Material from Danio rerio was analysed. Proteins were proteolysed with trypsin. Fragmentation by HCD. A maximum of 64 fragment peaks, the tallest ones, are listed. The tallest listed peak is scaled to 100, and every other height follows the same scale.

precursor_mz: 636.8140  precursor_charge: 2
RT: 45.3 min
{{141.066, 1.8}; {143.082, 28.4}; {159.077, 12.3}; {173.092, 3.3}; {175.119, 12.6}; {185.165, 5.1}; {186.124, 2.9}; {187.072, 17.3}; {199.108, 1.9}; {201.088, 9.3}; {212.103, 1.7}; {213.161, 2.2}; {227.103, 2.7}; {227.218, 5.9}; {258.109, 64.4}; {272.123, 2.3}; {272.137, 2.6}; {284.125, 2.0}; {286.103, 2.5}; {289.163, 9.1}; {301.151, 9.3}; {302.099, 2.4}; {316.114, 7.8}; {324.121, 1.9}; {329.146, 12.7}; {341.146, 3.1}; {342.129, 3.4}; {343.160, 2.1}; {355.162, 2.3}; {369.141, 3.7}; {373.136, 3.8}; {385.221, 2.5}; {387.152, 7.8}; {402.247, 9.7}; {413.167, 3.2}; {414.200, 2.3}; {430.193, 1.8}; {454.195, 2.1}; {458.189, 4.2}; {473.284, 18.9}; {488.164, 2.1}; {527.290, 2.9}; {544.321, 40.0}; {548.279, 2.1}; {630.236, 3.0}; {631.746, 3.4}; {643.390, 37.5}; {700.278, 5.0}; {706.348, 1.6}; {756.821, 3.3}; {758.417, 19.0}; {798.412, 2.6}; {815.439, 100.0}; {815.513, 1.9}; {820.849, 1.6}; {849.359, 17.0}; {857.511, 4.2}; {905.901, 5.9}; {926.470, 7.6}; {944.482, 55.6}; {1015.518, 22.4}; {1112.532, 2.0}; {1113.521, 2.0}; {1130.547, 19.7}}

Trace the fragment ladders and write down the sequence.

In neutral form, the 2+ precursor at m/z 636.8140 has a mass of 1271.613 Da.

Start at 19.018 (water plus a proton) and follow the y series from the C-terminus:
y1 175.119: +156.101 = R
y2 289.163: +114.044 = N
y3 402.247: +113.084 = L/I
y4 473.284: +71.037 = A
y5 544.321: +71.037 = A
y6 643.390: +99.069 = V
y7 758.417: +115.027 = D
y8 815.439: +57.022 = G
y9 944.482: +129.043 = E
y10 1015.518: +71.036 = A
y11 1130.547: +115.029 = D
From the last y ion to the intact peptide (MH+): 142.07 = a mass that would fit A + A

b fragments, read from the N-terminus, starting with one proton (1.007):
b2 143.082: +142.075 = a mass that would fit A + A
b3 258.109: +115.027 = D
b4 329.146: +71.037 = A
b5 458.189: +129.043 = E
b7 630.236: +172.047 = possibly D + G

These steps get as far as <142.075>DAEGDVAALNR, leaving the gaps open. Any L could be I.

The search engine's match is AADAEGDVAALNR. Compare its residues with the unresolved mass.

Gap 142.075 -> AA (142.074)
The peptide's calculated mass is 1271.611 Da.

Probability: 99%
Identified fragments:
b2	143.08
internal AD-CO	159.08
internal AE-CO	173.09
y1	175.12
internal AD	187.07
internal AE	201.09
b3	258.11
internal GDV	272.12
y2-NH3	272.14
y2	289.16
a4	301.15
internal EGD	302.10
internal DAE	316.11
b4	329.15
internal GDVA	343.16
internal DAEG	373.14
y3-NH3	385.22
internal ADAE	387.15
y3	402.25
a5	430.19
b5	458.19
y4	473.28
y5-NH3	527.29
y5	544.32
b7	630.24
y6	643.39
y7	758.42
y8-NH3	798.41
y8	815.44
y9-H2O	926.47
y9	944.48
y10	1015.52
y11-H2O	1112.53
y11-NH3	1113.52
y11	1130.55